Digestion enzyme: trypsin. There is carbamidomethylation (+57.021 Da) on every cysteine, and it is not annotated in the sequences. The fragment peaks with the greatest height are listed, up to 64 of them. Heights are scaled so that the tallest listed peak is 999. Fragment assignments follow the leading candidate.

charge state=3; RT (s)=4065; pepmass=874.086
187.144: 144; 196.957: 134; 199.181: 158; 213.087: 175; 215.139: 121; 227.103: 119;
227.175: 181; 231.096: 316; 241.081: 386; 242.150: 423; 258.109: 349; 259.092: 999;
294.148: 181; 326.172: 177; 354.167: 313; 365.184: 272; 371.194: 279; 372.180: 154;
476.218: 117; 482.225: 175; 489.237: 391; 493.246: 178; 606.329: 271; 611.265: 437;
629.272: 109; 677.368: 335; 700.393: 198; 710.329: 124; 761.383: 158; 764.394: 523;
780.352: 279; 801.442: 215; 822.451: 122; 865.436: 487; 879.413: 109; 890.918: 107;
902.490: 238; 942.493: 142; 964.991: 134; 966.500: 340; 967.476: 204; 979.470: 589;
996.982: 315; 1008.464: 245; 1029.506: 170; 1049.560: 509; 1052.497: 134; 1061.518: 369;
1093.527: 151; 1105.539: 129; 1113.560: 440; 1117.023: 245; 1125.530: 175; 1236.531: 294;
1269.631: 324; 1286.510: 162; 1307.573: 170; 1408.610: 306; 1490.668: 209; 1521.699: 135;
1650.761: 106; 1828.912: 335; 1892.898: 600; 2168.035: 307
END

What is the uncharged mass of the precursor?
Take the m/z, subtract 1.00728, multiply what remains by 3, and you get 2619.236 Da.

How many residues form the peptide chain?
A total of 23 residues.

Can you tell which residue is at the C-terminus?
Residue: lysine (K).

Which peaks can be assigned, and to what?
231.096  a2
241.081  b2-H2O
242.150  IQ internal
258.109  QE internal
259.092  b2
294.148  y2
354.167  b3-H2O
365.184  y3
371.194  EIQ internal
372.180  b3
476.218  y4-NH3
482.225  b4-H2O
493.246  y4
606.329  y5
611.265  b5-H2O
629.272  b5
677.368  y6
700.393  y7-CH4SO
710.329  b6-H2O
761.383  y14++
764.394  y7
801.442  y8-CH4SO
865.436  y8
902.490  y9-CH4SO
966.500  y9
1049.560  y10-CH4SO
1052.497  y19-NH3++
1113.560  y10
1269.631  y12
1408.610  b12
1490.668  b13-NH3
1650.761  y15
1828.912  y17-CH4SO
1892.898  y17

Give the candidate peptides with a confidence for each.
1. EEIQEVLEEHDGVFTTSALQAM(+15.99)K (prob. 99%)

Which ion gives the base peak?
m/z 259.092 represents b2, namely the first 2 residues (EE), charge 1+.

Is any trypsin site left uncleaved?
No missed cleavages.

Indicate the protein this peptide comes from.
Cytochrome P450 monooxygenase (SMACR_07675, A0A8S8ZVN8), residues 349 to 371.

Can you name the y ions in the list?
y2, y3, y4, y5, y6, y7, y8, y9, y10, y12, y14, y15 and y17.